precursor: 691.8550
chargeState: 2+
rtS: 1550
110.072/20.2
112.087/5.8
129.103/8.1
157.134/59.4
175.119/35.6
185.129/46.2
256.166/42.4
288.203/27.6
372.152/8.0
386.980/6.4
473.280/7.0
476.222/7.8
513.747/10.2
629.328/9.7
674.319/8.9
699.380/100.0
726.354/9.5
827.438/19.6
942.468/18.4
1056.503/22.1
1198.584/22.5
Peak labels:
112.087  R-17 immonium
157.134  a2
175.119  y1
185.129  b2
256.166  b3
288.203  y2
372.152  int(AAND)
473.280  y4
699.380  y6
827.438  y7
942.468  y8
1056.503  y9
1198.584  y11
ID: AIAANDQPEGQLR
Probability: 0.99
Modifications: none | Calculated mass: 1381.6950 Da | Cleavages seen: 9 of 12 | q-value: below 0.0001 | Protein match: Transcriptional regulator, LysR family (Pden_3423, A1B7K0) | Species: Paracoccus denitrificans | Observed mass: 1381.695 Da | Residues whose order the peaks leave open: A1-I2, P8-E9, G10-Q11

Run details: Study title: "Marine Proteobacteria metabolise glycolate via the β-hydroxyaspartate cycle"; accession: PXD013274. Taxonomy: Paracoccus denitrificans PD1222. Digestion: trypsin. The spectra were recorded on Q Exactive.